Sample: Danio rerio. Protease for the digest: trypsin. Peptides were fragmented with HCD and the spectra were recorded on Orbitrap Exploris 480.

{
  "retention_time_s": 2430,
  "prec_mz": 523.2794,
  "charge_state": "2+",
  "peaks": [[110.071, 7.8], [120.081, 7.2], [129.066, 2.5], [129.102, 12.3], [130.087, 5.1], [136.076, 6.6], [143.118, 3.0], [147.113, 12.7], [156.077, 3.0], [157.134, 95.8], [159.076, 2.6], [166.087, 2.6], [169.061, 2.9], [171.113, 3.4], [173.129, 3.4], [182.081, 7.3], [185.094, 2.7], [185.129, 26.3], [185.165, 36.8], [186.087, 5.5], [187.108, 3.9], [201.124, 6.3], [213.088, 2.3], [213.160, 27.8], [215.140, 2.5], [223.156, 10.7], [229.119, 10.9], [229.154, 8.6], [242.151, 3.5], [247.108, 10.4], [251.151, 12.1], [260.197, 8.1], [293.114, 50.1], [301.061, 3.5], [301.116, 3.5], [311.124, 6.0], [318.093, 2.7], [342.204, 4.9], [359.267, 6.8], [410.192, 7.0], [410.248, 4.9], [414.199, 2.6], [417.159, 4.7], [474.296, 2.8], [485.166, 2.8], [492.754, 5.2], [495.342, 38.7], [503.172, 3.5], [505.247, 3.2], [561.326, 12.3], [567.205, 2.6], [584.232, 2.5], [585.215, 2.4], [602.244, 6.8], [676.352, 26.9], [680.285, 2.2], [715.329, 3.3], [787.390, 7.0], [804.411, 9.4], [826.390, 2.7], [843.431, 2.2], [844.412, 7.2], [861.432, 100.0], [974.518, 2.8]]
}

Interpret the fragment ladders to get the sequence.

The precursor's neutral mass is 1044.544 Da, given m/z 523.2794 and charge 2+.

y series, read from the C-terminus, starting from water plus a proton (19.018):
y1 147.113: +128.095 = K
y2 260.197: +113.084 = L/I
y3 359.267: +99.070 = V
y4 474.296: +115.029 = D
y5 561.326: +87.030 = S
y6 676.352: +115.026 = D
y7 804.411: +128.059 = Q
y8 861.432: +57.021 = G
y9 974.518: +113.086 = L/I
End of the y ladder to MH+: 71.03 = A

Series: b; read from: N-terminus; start: a proton (1.007):
b2 185.129: +184.122 = a gap (could be A + L/I, in either order)
b3 242.151: +57.022 = G

ALGQDSDVLK matches; calculated mass 1044.545 Da. The mass differences alone cannot distinguish L from I.

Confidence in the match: confident
Labelled peaks: 147.113 (y1), 260.197 (y2), 359.267 (y3), 474.296 (y4), 561.326 (y5), 676.352 (y6), 804.411 (y7), 861.432 (y8), 974.518 (y9), 185.129 (b2), 242.151 (b3), 129.102 (y1-H2O), 130.087 (y1-NH3), 787.390 (y7-NH3), 843.431 (y8-H2O), 844.412 (y8-NH3), 157.134 (a2), 143.118 (int. LG-CO), 171.113 (int. LG), 185.165 (int. VL-CO), 186.087 (int. GQ), 213.160 (int. VL), 301.116 (int. GQD), 318.093 (int. DSD), 414.199 (int. LGQD), 417.159 (int. DSDV)